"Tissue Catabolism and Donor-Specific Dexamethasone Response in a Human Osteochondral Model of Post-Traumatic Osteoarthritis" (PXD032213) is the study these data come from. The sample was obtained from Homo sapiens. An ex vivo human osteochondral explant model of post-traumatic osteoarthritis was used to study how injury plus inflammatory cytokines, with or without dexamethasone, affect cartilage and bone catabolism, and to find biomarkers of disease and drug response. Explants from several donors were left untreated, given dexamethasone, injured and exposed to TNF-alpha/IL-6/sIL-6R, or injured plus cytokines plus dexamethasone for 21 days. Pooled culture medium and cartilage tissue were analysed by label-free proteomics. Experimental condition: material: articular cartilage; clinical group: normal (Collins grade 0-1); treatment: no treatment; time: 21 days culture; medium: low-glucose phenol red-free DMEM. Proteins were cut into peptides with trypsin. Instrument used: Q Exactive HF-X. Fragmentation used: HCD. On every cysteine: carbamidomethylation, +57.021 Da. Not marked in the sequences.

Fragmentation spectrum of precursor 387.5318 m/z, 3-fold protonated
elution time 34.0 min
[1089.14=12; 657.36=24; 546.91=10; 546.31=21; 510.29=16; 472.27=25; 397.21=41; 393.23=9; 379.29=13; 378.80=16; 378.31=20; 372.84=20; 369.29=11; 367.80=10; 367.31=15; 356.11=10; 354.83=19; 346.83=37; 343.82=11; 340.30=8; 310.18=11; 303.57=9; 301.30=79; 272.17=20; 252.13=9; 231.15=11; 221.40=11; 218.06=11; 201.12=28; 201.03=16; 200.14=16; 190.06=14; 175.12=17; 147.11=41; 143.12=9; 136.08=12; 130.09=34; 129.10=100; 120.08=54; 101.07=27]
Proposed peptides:
* GCGTKFLSYK | 0.99
Molecular formula: C52H81N13O15S; Theoretical neutral mass: 1159.5696 Da; From protein: Phospholipase A2, membrane associated (PLA2G2A, P14555); Location: 78-87; Protein's organism: Homo sapiens; Stretches of unproven order: G1-C2, G3-T4
Annotation:
147.11	y1 +K
310.18	y2 +Y
397.21	y3 +S
510.29	y4 +L
657.36	y5 +F
393.23	y6 2+ +K
472.27	y8 2+ +GT
218.06	b2 +GC
129.10	y1-H2O
130.09	y1-NH3
190.06	a2
120.08	immonium F
136.08	immonium Y